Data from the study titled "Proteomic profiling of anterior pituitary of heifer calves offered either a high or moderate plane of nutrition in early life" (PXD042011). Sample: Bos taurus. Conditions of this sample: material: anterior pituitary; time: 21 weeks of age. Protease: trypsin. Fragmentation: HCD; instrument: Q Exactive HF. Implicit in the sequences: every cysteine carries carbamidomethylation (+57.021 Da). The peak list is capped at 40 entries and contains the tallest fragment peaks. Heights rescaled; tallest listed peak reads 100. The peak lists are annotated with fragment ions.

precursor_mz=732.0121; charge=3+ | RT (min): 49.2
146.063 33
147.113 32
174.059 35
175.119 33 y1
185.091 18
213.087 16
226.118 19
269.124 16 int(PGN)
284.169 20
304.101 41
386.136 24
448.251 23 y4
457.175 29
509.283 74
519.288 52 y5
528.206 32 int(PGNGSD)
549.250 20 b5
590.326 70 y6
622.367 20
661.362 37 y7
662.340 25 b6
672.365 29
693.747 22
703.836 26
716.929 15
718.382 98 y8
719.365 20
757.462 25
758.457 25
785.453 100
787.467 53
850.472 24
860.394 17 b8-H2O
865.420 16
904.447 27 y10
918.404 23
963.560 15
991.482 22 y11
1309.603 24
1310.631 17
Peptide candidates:
#1 IGCFALSEPGNGSDAGAAATTAR [90%]
Modifications: only the fixed ones
Elemental formula: C90H144N28O34S
Monoisotopic mass: 2193.0120 Da
Precursor mass error: +1.1 ppm
Explained intensity: 37%
Cleavages seen: 10 of 22
Taxon: Bos taurus